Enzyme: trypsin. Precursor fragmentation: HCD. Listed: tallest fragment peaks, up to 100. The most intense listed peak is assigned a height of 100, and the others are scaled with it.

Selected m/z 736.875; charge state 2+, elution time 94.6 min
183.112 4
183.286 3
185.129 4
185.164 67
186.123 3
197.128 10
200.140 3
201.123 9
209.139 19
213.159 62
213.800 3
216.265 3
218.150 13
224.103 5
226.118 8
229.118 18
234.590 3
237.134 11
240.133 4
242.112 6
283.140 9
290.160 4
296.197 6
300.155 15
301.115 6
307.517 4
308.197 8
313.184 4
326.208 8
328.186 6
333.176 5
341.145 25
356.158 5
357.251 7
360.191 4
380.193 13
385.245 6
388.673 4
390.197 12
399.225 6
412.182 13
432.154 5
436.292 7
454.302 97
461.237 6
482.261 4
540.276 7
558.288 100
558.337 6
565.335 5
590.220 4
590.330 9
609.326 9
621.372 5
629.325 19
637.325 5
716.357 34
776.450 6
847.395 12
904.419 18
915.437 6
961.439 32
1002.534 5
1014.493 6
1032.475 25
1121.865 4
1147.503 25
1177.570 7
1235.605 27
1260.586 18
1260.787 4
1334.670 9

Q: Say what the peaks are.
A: y2 (218.150); y3 (333.176); y4 (390.197); y5 (461.237); y6 (558.288); y7 (629.325); y8 (716.357); y9 (847.395); y10 (904.419); y11 (961.439); y12 (1032.475); y13 (1147.503); y14 (1260.586); b2 (213.159); y2-H2O (200.140); y2-NH3 (201.123); y6-H2O (540.276); a2 (185.164); int. PAG (226.118); int. LD (229.118); int. APA (240.133); int. LDA (300.155); int. DAGG (301.115); int. VLD (328.186); int. PAGD (341.145); int. VLDA (399.225); int. PAGDA (412.182)

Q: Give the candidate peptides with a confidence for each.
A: LVLDAGGMSAPAGDAK - 99%

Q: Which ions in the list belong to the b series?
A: b2.

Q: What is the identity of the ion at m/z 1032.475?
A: The ion y12 gives the peak at m/z 1032.475; it corresponds to the last 12 residues (AGGMSAPAGDAK), charge 1+.

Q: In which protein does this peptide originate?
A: Glycosyl transferase family 1 domain-containing protein (CT2204, Q8KAF8), residues 364 to 379.

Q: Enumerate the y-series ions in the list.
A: y2, y3, y4, y5, y6, y7, y8, y9, y10, y11, y12, y13 and y14.